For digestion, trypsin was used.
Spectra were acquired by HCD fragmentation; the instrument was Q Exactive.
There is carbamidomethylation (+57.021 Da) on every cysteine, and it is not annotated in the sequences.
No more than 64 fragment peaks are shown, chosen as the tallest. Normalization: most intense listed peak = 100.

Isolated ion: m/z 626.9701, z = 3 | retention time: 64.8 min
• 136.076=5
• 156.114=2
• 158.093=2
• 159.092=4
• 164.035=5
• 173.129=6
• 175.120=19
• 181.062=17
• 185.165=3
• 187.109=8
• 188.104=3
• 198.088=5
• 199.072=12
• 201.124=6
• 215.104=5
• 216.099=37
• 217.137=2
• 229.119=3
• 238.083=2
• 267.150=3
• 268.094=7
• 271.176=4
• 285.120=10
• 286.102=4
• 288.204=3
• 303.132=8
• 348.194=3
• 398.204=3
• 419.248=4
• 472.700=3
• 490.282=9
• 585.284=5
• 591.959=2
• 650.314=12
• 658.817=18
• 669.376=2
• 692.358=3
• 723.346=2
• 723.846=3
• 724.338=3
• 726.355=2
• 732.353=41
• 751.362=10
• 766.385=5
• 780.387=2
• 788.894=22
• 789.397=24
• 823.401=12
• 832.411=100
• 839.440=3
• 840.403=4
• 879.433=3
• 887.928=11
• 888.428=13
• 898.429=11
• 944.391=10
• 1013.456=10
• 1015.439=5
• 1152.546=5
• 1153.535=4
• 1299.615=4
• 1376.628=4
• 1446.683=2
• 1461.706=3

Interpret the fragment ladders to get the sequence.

Precursor record: m/z 626.9701 | charge 3+ | neutral mass 1877.888 Da.

The y ions, taken from the C-terminus, build up from water plus a proton (19.018):
y1 175.120: +156.102 = R
y2 288.204: +113.084 = L/I
y3 419.248: +131.044 = M
y4 490.282: +71.034 = A
y5 650.314: +160.032 = C(+57.02)
y6 751.362: +101.048 = T
y7 898.429: +147.067 = F
y8 1013.456: +115.027 = D
Subtract the last y ion from the whole peptide (MH+): 865.44 = an unread stretch

Reading from the N-terminal end, the b series starts at a proton (1.007):
b2 216.099: +215.092 = a gap consistent with N + T, or Q + S
b3 303.132: +87.033 = S

From b 303.132, y 1013.456 and the neutral mass: 563.32 = an unread stretch

Sequence with mass gaps: {215.092}S{563.32}DFTCAMLR. L = Leu or Ile.

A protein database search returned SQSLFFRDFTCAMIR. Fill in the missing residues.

215.092 Da is SQ, whose residues add up to 215.091.
563.32 Da is LFFR, whose residues add up to 563.322.
Total: 1877.892 Da calculated, 1877.888 Da from the precursor.

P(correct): 99%
Interpreted peaks:
mz,ion
158.093,y1-NH3+
173.129,int. SL-CO
175.120,y1+
188.104,a2+
198.088,b2-H2O+
199.072,b2-NH3+
201.124,int. SL
216.099,b2+
271.176,y2-NH3+
285.120,b3-H2O+
286.102,b3-NH3+
288.204,y2+
303.132,b3+
348.194,int. SLF
398.204,b4-H2O+
419.248,y3+
490.282,y4+
585.284,y9++
650.314,y5+
658.817,y10++
723.346,y11-H2O++
723.846,y11-NH3++
732.353,y11++
751.362,y6+
780.387,y12-NH3++
788.894,y12++
789.397,y12++ isotope
823.401,y13-H2O++
832.411,y13++
887.928,y14-NH3++
888.428,y14-NH3++ isotope
898.429,y7+
1013.456,y8+
1446.683,y11-NH3+